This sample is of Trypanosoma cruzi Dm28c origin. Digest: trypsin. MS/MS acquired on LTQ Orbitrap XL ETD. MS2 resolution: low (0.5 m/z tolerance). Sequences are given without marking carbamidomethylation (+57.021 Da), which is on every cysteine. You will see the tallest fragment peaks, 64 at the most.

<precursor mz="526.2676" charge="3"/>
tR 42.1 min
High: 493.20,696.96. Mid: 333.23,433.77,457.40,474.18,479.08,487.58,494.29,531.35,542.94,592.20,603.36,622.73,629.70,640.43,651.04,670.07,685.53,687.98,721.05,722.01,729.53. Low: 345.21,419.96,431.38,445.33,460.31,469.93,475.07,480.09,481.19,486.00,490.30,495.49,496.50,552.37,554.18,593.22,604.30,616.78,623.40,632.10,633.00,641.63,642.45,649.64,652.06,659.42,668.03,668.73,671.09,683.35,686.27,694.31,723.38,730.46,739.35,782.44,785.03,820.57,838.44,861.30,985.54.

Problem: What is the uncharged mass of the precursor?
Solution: 1575.781 Da, the result of (m/z minus 1.00728) times 3.

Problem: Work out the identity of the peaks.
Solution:
* 333.23 = y3
* 493.20 = y4
* 494.29 = y4+i
* 542.94 = b10^2
* 554.18 = y10^2
* 592.20 = y5
* 593.22 = y5+i
* 622.73 = b11^2
* 696.96 = y12^2
* 723.38 = b7
* 739.35 = y6
* 838.44 = b8
* 985.54 = b9

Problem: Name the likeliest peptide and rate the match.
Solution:
* ALERPGVDFVCGTR (firm, 99%)

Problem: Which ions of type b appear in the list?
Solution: b7, b8, b9, b10 and b11.

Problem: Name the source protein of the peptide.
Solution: Dolichol-phosphate mannosyltransferase subunit 1 (TCDM_01225, V5C000), residues 113 to 126.

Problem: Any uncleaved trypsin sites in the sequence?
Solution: Zero.

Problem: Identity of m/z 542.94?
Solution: m/z 542.94, ion b10^2, the first 10 residues (ALERPGVDFV), charge 2+.